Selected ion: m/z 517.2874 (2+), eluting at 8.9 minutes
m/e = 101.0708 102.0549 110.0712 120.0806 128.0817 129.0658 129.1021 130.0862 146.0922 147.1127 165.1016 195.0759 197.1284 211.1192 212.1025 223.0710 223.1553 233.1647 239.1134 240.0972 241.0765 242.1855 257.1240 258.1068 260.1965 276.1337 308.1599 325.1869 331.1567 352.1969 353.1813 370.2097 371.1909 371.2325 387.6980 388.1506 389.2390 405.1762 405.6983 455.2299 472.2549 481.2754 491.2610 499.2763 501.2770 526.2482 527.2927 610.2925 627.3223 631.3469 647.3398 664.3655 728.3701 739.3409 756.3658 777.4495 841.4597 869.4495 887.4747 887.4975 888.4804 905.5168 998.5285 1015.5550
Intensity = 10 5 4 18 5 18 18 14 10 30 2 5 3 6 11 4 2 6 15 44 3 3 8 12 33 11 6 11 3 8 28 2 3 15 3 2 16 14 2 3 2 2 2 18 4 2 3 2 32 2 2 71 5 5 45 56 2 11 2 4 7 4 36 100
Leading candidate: QQLFQELK
Confidence: 99%
Other candidates: nothing close
Chemical formula: C47H76N12O14
Cleavages seen: 6 of 7
Precursor neutral mass: 1032.560 Da
Order not fixed by the main ion series: F4-Q5
Labelled peaks: [(101.0708, "a(1)"), (102.0549, "E immonium"), (120.0806, "F immonium"), (129.1021, "y(1)-H2O"), (130.0862, "y(1)-NH3"), (147.1127, "y(1)"), (239.1134, "b(2)-H2O"), (240.0972, "b(2)-NH3"), (242.1855, "y(2)-H2O"), (257.1240, "b(2)"), (258.1068, "internal-QE"), (260.1965, "y(2)"), (276.1337, "internal-FQ"), (352.1969, "b(3)-H2O"), (353.1813, "b(3)-NH3"), (370.2097, "b(3)"), (371.1909, "internal-QEL"), (371.2325, "y(3)-H2O"), (389.2390, "y(3)"), (405.1762, "internal-FQE"), (627.3223, "b(5)-H2O"), (647.3398, "y(5)-NH3"), (664.3655, "y(5)"), (756.3658, "b(6)-H2O"), (777.4495, "y(6)"), (869.4495, "b(7)-H2O"), (887.4975, "y(7)-H2O"), (888.4804, "y(7)-NH3"), (905.5168, "y(7)")]

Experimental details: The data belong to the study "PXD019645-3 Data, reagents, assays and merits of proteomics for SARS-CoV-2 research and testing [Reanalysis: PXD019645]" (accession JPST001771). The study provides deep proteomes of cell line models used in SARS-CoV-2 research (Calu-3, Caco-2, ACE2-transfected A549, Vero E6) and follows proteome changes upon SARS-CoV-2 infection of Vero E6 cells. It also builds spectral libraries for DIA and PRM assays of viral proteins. Experimental condition: material: cells. Peptides were produced with trypsin as the protease. Which instrument? Orbitrap Fusion Lumos.